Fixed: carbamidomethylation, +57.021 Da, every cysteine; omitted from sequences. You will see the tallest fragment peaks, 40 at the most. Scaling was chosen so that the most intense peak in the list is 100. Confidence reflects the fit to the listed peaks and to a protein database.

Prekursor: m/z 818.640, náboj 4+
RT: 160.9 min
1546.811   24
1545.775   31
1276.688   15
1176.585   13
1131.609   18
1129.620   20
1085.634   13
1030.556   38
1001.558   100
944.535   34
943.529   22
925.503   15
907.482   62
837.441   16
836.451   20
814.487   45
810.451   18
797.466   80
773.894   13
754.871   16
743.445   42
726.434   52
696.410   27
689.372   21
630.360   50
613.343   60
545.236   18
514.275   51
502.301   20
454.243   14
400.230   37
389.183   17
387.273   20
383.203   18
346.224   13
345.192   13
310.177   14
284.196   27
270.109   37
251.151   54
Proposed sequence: AVLASMDNENMHTPDIGGQGTTSEAIQDVIR selected as M+1
Reliability: 0.65
Competing matches: AVLASMDN(+0.98)ENMHTPDIGGQGTTSEAIQDVIR (0.10); AVLASMDNEN(+0.98)MHTPDIGGQGTTSEAIQDVIR (0.10); AVLASMDNENMHTPDIGGQ(+0.98)GTTSEAIQDVIR (0.05)
Source protein: Isocitrate dehydrogenase [NAD] subunit gamma, mitochondrial (IDH3G, P51553)
Location: 351-381
Annotated peaks, taking the likeliest candidate: 284.196 b3, 387.273 y3, 502.301 y4, 630.360 y5, 743.445 y6, 797.466 y7-NH3, 814.487 y7, 943.529 y8, 944.535 y8 13C, 1030.556 y9, 1131.609 y10

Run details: The sample analysed here came from Homo sapiens. The protease here was trypsin. Precursor fragmentation: HCD.